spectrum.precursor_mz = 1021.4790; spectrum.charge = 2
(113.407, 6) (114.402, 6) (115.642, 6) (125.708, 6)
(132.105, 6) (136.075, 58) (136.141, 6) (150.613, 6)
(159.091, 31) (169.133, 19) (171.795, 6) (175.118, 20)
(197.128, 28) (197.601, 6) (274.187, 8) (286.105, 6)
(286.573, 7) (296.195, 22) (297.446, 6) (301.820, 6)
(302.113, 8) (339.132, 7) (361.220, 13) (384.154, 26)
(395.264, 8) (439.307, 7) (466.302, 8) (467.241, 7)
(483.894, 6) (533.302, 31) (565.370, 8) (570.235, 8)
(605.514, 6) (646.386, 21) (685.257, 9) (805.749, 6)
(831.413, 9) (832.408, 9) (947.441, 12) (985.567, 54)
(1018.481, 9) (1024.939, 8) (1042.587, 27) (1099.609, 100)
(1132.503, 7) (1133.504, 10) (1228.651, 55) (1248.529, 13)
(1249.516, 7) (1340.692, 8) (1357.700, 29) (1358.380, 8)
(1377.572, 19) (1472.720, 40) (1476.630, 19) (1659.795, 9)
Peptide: YGYWDEEGGPEIITASVR (very high, 99%)
Modifications: none
Calculated monoisotopic mass: 2040.9429 Da
Residues whose order the peaks leave open: Y1-Y3, P10-I12, T14-A15
Peak labels:
1099.609 y11
136.075 imm(Y)
1228.651 y12
985.567 y9
1472.720 y14
533.302 y5
159.091 imm(W)
1357.700 y13
1042.587 y10
384.154 b3
646.386 y6
175.118 y1
361.220 y3
685.257 b5
302.113 internal WD
274.187 y2
570.235 b4

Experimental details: Conditions of this sample: organism: Homo sapiens; material: ancient dental calculus; protein fraction: insoluble (GuHCl). The proteins underwent trypsin digestion.